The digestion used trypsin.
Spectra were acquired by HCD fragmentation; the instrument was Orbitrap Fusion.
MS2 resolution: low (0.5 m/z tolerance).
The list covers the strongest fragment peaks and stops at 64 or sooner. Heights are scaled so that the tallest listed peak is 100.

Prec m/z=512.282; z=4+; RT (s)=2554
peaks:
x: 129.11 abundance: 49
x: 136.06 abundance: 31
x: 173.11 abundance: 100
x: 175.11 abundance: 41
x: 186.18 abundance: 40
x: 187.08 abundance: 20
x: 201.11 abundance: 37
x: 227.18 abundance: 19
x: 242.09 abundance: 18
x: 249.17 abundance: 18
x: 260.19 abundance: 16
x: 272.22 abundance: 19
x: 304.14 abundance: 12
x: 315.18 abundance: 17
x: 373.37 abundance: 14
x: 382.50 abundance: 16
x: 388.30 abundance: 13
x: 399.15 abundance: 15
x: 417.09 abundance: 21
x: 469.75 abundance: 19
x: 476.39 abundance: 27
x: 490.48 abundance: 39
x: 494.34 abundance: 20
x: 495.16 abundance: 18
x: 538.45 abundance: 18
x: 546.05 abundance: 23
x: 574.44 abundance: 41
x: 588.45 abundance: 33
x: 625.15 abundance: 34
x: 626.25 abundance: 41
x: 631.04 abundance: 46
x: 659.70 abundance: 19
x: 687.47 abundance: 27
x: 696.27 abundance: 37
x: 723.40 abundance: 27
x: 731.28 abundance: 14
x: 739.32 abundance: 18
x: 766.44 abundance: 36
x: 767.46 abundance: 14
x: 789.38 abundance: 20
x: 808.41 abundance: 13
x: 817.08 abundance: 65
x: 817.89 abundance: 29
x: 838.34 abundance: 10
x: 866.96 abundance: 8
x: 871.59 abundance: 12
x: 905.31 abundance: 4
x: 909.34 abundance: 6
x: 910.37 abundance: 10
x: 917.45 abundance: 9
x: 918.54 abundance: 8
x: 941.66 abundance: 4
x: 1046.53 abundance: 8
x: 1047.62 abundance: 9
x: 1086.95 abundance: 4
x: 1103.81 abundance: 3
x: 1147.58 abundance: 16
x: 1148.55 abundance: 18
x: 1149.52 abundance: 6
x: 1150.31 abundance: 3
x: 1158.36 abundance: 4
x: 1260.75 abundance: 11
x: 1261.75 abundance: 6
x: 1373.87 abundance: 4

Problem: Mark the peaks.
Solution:
  175.11 y1
  304.14 y2
  417.09 y3
  789.38 y6
  917.45 y7
  1046.53 y8
  1147.58 y9
  574.44 y9 2+
  1260.75 y10
  631.04 y10 2+
  1373.87 y11
  687.47 y11 2+
  723.40 y12 2+
  766.44 y13 2+
  817.08 y14 2+
  866.96 y15 2+
  201.11 b2
  315.18 b3
  399.15 y3-H2O
  173.11 a2
  808.41 y14-NH3 2+ or y14-H2O 2+
  1261.75 y10 isotope

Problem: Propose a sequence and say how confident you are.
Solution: SLNVTSALITEKDKELER (99%)

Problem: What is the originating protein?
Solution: CAP-Gly domain-containing linker protein 1 isoform X1 (clip1.L, A0A8J1L1X9), residues 2158 to 2175 (shared; other genes: 2).